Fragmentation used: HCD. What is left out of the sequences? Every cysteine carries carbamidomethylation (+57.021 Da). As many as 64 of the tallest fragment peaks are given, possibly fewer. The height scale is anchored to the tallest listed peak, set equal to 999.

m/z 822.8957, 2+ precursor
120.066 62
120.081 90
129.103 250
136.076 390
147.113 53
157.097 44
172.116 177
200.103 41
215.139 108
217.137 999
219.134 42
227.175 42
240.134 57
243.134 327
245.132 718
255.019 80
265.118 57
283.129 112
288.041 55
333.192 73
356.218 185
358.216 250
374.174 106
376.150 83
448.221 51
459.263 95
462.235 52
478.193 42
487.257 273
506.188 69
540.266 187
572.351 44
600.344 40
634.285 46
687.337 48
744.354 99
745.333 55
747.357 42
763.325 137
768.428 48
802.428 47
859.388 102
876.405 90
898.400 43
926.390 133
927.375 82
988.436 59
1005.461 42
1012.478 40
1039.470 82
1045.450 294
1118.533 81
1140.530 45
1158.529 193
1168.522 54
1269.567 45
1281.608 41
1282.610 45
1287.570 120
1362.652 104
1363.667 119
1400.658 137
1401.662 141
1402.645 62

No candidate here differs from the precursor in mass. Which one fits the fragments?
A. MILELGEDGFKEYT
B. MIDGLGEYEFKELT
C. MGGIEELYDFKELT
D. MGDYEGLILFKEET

Choose A, MILELGEDGFKEYT. Matches (b and y ions) = 16 for A, 3 for B, 1 for C and 1 for D.

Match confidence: 0.99
Ion assignments:
y1+ 120.066
immonium F 120.081
immonium Y 136.076
int(LE-CO) 215.139
a2+ 217.137
int(IL) 227.175
int(LE) 243.134
b2+ 245.132
y2-H2O+ 265.118
y2+ 283.129
int(GFK) 333.192
int(ILE) 356.218
b3+ 358.216
int(DGFK) 448.221
a4+ 459.263
int(GFKE) 462.235
b4+ 487.257
y4+ 540.266
a5+ 572.351
b5+ 600.344
y5+ 687.337
y6+ 744.354
y7+ 859.388
y8+ 988.436
y9+ 1045.450
y10-H2O+ 1140.530
y10+ 1158.529
y11-H2O+ 1269.567
y11+ 1287.570
b12+ 1362.652
y12+ 1400.658
y12+ isotope 1401.662